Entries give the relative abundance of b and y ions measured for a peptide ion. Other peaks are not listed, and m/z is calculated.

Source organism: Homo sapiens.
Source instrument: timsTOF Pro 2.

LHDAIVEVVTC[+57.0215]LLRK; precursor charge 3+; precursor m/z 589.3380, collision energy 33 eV
790.460: 1.00 "y6"
389.708: 0.71 "b7(2+)"
778.409: 0.67 "b7"
550.298: 0.55 "b5"
395.734: 0.55 "y6(2+)"
608.858: 0.51 "y10(2+)"
649.367: 0.45 "b6"
439.243: 0.43 "b8(2+)"
366.177: 0.37 "b3"
758.432: 0.35 "y13(2+)"
877.478: 0.33 "b8"
529.382: 0.29 "y4"
976.546: 0.29 "b9"
689.413: 0.26 "y5"
988.597: 0.26 "y8"
1117.640: 0.22 "y9"
437.214: 0.20 "b4"
889.529: 0.13 "y7"

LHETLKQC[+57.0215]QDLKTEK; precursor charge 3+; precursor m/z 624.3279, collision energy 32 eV
810.917: 1.00 "y13(2+)"
569.787: 0.58 "b9(2+)"
879.446: 0.54 "y14(2+)"
251.150: 0.49 "b2"
798.414: 0.42 "b13(2+)"
511.253: 0.40 "y8(2+)"
639.330: 0.33 "y10(2+)"
505.298: 0.31 "y4"
594.325: 0.30 "b5"
747.890: 0.27 "b12(2+)"
575.282: 0.26 "y9(2+)"
746.395: 0.25 "y12(2+)"
618.382: 0.24 "y5"
1021.498: 0.22 "y8"
862.935: 0.20 "b14(2+)"
380.193: 0.20 "b3"
627.301: 0.20 "b10(2+)"
1149.557: 0.17 "y9"
861.468: 0.12 "y7"

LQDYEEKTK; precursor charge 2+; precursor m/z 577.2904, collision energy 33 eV
248.160: 1.00 "y2"
912.431: 0.93 "y7"
634.341: 0.65 "y5"
797.404: 0.64 "y6"
505.298: 0.62 "y4"
1040.490: 0.30 "y8"

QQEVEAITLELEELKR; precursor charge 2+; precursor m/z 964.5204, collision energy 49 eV
386.167: 1.00 "b3"
685.315: 0.72 "b6"
614.278: 0.48 "b5"
416.298: 0.43 "y3"
485.235: 0.41 "b4"
1542.874: 0.39 "y13"
1314.763: 0.35 "y11"
798.399: 0.33 "b7"
916.510: 0.33 "y7"
1443.805: 0.31 "y12"
674.383: 0.30 "y5"
1141.573: 0.30 "b10"
1130.642: 0.30 "y9"
899.447: 0.29 "b8"
545.341: 0.28 "y4"
787.467: 0.25 "y6"
1029.594: 0.25 "y8"
1243.726: 0.20 "y10"

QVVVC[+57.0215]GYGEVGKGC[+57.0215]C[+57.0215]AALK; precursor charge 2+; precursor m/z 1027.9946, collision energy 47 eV
586.302: 1.00 "b5"
964.470: 0.66 "y9"
863.408: 0.63 "b8"
402.271: 0.52 "y4"
907.449: 0.48 "y8"
806.387: 0.17 "b7"